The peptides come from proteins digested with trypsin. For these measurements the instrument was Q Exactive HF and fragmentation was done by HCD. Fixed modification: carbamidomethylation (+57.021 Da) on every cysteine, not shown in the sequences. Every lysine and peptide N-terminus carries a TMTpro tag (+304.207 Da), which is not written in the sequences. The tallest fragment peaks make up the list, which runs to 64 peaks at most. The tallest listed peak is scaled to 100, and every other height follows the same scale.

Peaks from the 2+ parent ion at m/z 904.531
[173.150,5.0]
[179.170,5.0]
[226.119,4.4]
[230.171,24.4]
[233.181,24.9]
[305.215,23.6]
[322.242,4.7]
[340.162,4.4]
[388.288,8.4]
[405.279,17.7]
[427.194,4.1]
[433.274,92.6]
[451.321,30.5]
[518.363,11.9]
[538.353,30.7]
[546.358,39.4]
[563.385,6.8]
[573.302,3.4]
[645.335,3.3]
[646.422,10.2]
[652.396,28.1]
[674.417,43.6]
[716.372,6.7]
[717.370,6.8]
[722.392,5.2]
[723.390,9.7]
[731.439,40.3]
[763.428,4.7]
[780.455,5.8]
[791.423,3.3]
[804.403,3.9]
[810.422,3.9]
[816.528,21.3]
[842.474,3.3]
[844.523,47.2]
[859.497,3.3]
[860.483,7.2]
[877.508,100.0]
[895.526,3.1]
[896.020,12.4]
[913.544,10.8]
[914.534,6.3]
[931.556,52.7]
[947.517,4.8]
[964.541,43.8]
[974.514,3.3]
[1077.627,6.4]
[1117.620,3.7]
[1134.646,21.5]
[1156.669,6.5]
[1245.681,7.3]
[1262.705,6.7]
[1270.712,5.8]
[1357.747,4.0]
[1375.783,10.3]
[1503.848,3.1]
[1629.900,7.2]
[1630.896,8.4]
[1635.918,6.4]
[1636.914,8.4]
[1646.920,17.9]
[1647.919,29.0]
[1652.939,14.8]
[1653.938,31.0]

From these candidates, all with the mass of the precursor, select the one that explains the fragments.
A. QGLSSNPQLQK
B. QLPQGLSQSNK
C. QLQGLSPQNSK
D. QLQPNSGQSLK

C
b and y ions matched: 4 for A, 9 for B, 19 for C and 8 for D.

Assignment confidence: almost certain, 99%
Marked peaks:
877.508	y5
433.274	b1
931.556	b6
844.523	b5
964.541	y6
674.417	b3
731.439	b4
546.358	b2
538.353	y2
451.321	y1
652.396	y3
305.215	intact tag
1134.646	y8
816.528	a5
405.279	a1
896.020	parent-NH3++
518.363	a2
913.544	b6-H2O
1375.783	y10
646.422	a3
1245.681	y9-NH3
860.483	y5-NH3
1262.705	y9
1156.669	b8
1077.627	y7
914.534	b6-NH3
1270.712	b9
780.455	y4
947.517	y6-NH3
763.428	y4-NH3
340.162	internal PQN
226.119	internal PQ
427.194	internal SPQN
1357.747	b10
1117.620	y8-NH3
859.497	y5-H2O
895.526	parent-H2O++